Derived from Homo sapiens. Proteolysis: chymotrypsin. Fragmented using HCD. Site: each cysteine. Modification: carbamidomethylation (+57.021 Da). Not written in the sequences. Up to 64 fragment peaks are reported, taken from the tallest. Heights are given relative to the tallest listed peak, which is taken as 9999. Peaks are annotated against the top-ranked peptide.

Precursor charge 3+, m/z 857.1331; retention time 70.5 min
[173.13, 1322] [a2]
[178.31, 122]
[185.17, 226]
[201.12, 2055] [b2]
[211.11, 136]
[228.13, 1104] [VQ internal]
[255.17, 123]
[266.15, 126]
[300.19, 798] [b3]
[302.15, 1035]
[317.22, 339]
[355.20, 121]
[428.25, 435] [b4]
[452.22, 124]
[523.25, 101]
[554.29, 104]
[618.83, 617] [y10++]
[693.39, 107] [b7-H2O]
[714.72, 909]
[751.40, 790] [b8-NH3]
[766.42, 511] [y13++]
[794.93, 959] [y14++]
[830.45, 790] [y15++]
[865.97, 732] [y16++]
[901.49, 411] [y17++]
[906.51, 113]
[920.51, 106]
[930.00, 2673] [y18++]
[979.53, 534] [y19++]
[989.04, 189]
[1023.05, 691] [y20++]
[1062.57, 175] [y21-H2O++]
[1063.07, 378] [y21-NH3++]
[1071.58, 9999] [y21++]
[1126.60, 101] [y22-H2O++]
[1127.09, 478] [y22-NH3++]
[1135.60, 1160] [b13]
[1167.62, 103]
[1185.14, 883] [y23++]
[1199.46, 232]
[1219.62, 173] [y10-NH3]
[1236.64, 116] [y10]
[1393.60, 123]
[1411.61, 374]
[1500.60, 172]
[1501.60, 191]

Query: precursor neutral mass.
2568.377 Da, the result of (m/z minus 1.00728) times 3.

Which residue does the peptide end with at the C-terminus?
Phenylalanine (F)

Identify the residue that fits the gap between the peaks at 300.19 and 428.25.
The match is glutamine (Q): gap 128.06, residue mass 128.06.

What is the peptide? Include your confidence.
TVVQPSVGAAAGPVVPPCPGRIRHF
ID confidence: high, 99%
Other candidates: none

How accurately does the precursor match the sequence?
+1.1 ppm, based on a calculated m/z of 857.1322.

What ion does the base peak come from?
m/z 1071.58 is identified as y21++, representing the last 21 residues (PSVGAAAGPVVPPCPGRIRHF), charge 2+.

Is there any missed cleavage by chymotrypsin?
The peptide contains none.

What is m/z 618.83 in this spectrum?
At m/z 618.83: y10++, corresponding to the last 10 residues (PPCPGRIRHF), charge 2+.